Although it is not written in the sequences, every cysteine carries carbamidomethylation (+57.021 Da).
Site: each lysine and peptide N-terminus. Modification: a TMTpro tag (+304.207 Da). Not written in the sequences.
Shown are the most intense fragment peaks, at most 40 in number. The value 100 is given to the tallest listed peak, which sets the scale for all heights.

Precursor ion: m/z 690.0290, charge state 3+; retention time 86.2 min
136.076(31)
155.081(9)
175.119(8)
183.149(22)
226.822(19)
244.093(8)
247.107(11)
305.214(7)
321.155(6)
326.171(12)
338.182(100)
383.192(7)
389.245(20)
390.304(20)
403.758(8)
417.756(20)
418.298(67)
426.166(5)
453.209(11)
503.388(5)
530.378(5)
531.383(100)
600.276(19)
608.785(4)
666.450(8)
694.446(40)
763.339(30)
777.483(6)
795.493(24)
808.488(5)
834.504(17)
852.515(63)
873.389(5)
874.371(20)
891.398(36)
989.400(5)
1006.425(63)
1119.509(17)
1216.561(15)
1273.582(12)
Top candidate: IIYTGPIDQYFDYR
Probability: 0.99
Theoretical neutral mass: 2067.0638 Da | Precursor error: +0.7 ppm | Share of listed intensity explained: 88% | Bonds covered: 13 of 13 | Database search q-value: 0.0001 | Order not shown by the fragments: none
Peak assignments: 136.076 [Imm-Y] | 155.081 [internal-GP] | 175.119 [y1] | 244.093 [internal-DQ] | 305.214 [cleaved tag] | 321.155 [y2-NH3] | 326.171 [internal-PID] | 338.182 [y2] | 383.192 [internal-GPID] | 390.304 [a1] | 418.298 [b1] | 426.166 [internal-YFD] | 453.209 [y3] | 503.388 [a2] | 531.383 [b2] | 600.276 [y4] | 608.785 [y9^2] | 666.450 [a3] | 694.446 [b3] | 763.339 [y5] | 777.483 [b4-H2O] | 795.493 [b4] | 834.504 [b5-H2O] | 852.515 [b5] | 873.389 [y6-H2O] | 874.371 [y6-NH3] | 891.398 [y6] | 989.400 [y7-NH3] | 1006.425 [y7] | 1119.509 [y8] | 1216.561 [y9] | 1273.582 [y10]

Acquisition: Cleavage enzyme: trypsin. Analysis was carried out on Orbitrap Fusion Lumos.